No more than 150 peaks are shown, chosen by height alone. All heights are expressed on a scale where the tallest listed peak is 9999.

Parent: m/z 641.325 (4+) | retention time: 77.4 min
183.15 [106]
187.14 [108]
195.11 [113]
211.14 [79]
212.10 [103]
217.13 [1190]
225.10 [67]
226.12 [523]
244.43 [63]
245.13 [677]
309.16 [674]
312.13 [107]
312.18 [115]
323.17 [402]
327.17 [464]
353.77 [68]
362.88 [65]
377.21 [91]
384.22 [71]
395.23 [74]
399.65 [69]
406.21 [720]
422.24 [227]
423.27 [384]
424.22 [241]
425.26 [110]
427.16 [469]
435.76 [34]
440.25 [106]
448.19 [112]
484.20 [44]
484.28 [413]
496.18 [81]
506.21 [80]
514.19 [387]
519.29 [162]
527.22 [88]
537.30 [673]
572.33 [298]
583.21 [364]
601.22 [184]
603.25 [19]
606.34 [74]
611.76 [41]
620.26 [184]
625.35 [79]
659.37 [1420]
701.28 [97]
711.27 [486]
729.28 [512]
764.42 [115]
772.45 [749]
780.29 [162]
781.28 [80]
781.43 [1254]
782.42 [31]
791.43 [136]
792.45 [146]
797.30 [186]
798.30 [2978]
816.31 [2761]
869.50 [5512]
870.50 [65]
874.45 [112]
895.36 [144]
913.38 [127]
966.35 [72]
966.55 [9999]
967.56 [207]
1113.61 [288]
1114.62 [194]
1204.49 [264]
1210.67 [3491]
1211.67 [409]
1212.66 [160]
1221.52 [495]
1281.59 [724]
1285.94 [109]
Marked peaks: 966.55: y8, 869.50: y7, 1210.67: y10, 798.30: b8-H2O, 816.31: b8, 659.37: y5, 217.13: int. PF-CO, 772.45: y6, 245.13: int. PF, 309.16: int. PQT-H2O, 537.30: int. PPQTI, 226.12: int. PQ, 729.28: b7, 1221.52: b12-H2O, 711.27: b7-H2O, 427.16: b4, 327.17: int. PQT, 1211.67: y10 iso1, 323.17: int. PPQ, 514.19: b5, 583.21: b6-H2O, 572.33: y4, 1113.61: y9, 424.22: int. PPQT, 967.56: y8 iso1, 1114.62: y9 iso1, 620.26: b12++, 601.22: b6, 895.36: b9-H2O, 913.38: b9, 312.18: y2, 195.11: int. PP, 448.19: b9-H2O++, 425.26: y3, 312.13: int. SSH, 183.15: int. IP-CO, 440.25: int. PQTI, 701.28: a7, 496.18: b5-H2O, 211.14: int. IP, 395.23: int. PPLS, 399.65: b8-H2O++, 225.10: int. SH, 870.50: y7 iso1, 611.76: b12-NH3++
Matches:
1. DSSHSSQSPPQTIPFPPLSFLHR | secure, 99%
PTMs: none | Chemical formula: C115H172N32O35 | Backbone bonds with an ion: 16 of 22 | Protein: Uncharacterized protein (SMACR_08259, A0A8S8ZMH0) | Order taken from the database: D1-H4, P10-T12, H22-R23

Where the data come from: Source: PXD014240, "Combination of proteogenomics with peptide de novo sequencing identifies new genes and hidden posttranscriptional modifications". Species of origin: Sordaria macrospora. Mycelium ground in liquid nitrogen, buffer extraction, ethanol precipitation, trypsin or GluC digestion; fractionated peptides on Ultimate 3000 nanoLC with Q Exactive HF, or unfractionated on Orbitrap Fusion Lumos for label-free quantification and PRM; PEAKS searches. Experimental condition: strain: R19027 (wild type); genotype: wild type; genome: PRJNA391581; material: mycelium; time: 7 days; medium: BMM liquid medium; method: trypsin digestion, pH 8. The enzyme used for digestion was trypsin.